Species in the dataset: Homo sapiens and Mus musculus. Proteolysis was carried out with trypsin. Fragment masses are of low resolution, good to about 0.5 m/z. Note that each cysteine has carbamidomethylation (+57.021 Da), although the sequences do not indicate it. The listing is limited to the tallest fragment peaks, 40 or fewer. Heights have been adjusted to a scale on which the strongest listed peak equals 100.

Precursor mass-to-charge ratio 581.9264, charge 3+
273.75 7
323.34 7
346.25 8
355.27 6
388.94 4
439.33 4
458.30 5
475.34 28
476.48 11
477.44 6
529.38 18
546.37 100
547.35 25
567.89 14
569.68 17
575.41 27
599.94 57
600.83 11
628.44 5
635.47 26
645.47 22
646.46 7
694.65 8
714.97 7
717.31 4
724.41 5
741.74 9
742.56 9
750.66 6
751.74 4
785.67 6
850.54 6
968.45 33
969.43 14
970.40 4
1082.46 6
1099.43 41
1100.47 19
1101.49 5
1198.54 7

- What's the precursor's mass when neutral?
  Multiplying (m/z − 1.00728) by 3 gives a neutral mass of 1742.757 Da.

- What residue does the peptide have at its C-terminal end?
  Arginine, symbol R.

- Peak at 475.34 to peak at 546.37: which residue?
  Here the gap is 71.03, a match for alanine (A) with its residue mass of 71.04.

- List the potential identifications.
  FNADEFEDMVAEK(+43.01)R (90%)

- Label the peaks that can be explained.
  273.75 is y(4)^2+ | 323.34 is y(5)^2+ | 346.25 is y(2) | 388.94 is y(6)^2+ | 458.30 is y(3)-17 | 475.34 is y(3) | 476.48 is y(3) iso1 | 529.38 is y(4)-17 | 546.37 is y(4) | 547.35 is y(4) iso1 | 575.41 is y(9)-18^2+ | 599.94 is b(10)^2+ | 628.44 is y(5)-17 | 635.47 is b(11)^2+ | 645.47 is y(5) | 646.46 is y(5) iso1 | 724.41 is b(6) | 741.74 is y(12)^2+ | 785.67 is b(13)^2+ | 968.45 is b(8) | 969.43 is b(8) iso1 | 1082.46 is b(9)-17 | 1099.43 is b(9) | 1100.47 is b(9) iso1 | 1198.54 is b(10)